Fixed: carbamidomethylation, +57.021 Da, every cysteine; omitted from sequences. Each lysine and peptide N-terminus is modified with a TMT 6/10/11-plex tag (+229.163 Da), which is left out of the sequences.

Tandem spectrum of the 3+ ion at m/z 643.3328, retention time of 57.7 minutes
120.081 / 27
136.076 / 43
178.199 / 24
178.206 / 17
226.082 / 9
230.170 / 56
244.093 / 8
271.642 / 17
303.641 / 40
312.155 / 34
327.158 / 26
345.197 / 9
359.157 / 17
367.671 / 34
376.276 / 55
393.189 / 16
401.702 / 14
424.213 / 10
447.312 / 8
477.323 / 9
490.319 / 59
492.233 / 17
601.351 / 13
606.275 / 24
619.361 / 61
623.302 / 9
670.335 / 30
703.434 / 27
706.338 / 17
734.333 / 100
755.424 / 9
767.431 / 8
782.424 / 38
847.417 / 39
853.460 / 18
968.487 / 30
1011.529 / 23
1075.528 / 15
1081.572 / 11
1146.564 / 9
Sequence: DM[+15.9949]NQILDAYENK
Match confidence: 99%
Modifications: oxidation on M2
Monoisotopic mass: 1926.9763 Da
Error: +0.2 ppm
Share of listed intensity explained: 66%
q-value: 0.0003
Protein: Tryptophan--tRNA ligase, cytoplasmic (Wars1, P32921)
Location: 146-157
Protein's organism: Mus musculus
Observed mass: 1926.977 Da
Residues the ladder does not order: none
Fragment matches: immonium Y (136.076), int(EN-H2O) (226.082), intact tag (230.170), int(EN) (244.093), b1 (345.197), y1 (376.276), y2 (490.319), b2 (492.233), y3-H2O (601.351), b3 (606.275), y3 (619.361), b4-CH4SO (670.335), a4 (706.338), b4 (734.333), y4 (782.424), b5 (847.417), y5 (853.460), y6 (968.487), b7-CH4SO (1011.529), b7 (1075.528), y7 (1081.572), b8 (1146.564)

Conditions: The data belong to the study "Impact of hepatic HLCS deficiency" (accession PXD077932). Sampled organism(s): Mus musculus. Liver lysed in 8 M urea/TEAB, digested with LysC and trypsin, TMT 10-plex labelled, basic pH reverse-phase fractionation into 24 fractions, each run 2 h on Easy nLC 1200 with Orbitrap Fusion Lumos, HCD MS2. Experimental condition: run type: fraction series; material: liver; genotype: Hlcs floxed; time: 24 h fasted; tmt mix: eGFP-injected control and iCre-injected Hlcs liver knockout; fraction: 17. Digestion protease: trypsin. Instrument: Orbitrap Fusion Lumos (fragmentation by HCD).